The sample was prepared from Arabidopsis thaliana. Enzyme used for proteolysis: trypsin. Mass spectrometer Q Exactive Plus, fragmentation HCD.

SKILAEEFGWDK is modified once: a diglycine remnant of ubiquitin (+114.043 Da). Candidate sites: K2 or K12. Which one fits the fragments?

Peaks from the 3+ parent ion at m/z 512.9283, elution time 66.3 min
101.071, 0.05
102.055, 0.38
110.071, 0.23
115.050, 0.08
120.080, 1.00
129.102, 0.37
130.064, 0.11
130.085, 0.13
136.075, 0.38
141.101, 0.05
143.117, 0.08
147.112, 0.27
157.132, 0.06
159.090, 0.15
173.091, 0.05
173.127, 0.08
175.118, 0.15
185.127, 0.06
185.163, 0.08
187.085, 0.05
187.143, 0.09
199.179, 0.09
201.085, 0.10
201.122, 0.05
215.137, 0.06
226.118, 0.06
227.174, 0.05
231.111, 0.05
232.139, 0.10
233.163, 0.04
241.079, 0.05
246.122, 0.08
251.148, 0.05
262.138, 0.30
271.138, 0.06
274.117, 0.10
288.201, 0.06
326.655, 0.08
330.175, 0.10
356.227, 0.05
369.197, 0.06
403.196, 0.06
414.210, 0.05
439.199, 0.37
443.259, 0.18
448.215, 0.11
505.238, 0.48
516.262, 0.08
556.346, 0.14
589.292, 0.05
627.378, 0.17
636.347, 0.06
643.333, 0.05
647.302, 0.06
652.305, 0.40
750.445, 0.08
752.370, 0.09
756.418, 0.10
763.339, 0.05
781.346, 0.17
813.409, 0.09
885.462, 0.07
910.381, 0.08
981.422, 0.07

The peptide is SK[+114.0429]ILAEEFGWDK; the site is K2. Ion(s) y(2) at 262.138, y(4) at 505.238 and y(5) at 652.305: match for K2, no match for K12.

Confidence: secure, 99%
Peak identities: immonium E 102.055 | immonium F 120.080 | y(1)-H2O 129.102 | y(1)-NH3 130.085 | y(1) 147.112 | internal LA-CO 157.132 | immonium W 159.090 | internal AE-CO 173.091 | internal LA 185.127 | internal IL-CO 199.179 | internal AE 201.085 | internal IL 227.174 | y(2) 262.138 | y(5) 2+ 326.655 | b(2) 330.175 | internal K[+114.0429]I 356.227 | b(3) 443.259 | y(3) 448.215 | y(4) 505.238 | b(4) 556.346 | b(5) 627.378 | y(5) 652.305 | b(6) 756.418 | y(6)-H2O 763.339 | y(6) 781.346 | b(7) 885.462 | y(7) 910.381 | y(8) 981.422